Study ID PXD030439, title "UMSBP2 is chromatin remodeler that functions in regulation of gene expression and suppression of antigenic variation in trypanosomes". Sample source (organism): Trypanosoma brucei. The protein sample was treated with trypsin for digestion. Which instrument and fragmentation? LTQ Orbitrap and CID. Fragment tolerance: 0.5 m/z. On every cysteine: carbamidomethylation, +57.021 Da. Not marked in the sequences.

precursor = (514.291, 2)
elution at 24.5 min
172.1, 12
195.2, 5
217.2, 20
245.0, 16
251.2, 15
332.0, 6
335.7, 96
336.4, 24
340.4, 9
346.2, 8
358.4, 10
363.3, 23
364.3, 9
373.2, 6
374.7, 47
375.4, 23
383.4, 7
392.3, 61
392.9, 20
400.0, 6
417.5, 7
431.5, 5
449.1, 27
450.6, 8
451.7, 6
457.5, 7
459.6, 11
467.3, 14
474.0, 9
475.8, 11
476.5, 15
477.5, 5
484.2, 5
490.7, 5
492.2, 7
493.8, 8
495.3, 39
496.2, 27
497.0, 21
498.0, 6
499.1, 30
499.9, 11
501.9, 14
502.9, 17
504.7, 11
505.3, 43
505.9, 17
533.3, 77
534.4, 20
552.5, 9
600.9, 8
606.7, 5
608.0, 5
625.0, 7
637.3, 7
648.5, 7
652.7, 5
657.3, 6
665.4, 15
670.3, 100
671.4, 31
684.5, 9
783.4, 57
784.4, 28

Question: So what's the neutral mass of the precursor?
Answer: A neutral mass of 1026.567 Da follows from (m/z − 1.00728) × 2.

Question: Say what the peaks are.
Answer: a2+ (217.2), b2+ (245.0), y6++ (335.7), y3-NH3+ (346.2), b3+ (358.4), y3+ (363.3), y7++ (392.3), a4+ (467.3), b4+ (495.3), parent-H2O++ (505.3), y5+ (533.3), y5+ isotope (534.4), b6+ (665.4), y6+ (670.3), y6+ isotope (671.4), y7+ (783.4), y7+ isotope (784.4)

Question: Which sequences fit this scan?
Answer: MLLHGISTR [secure]

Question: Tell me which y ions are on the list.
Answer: y3, y5, y6 and y7.

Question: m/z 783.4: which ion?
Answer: Identity of m/z 783.4: y7+ - the last 7 residues (LHGISTR), charge 1+.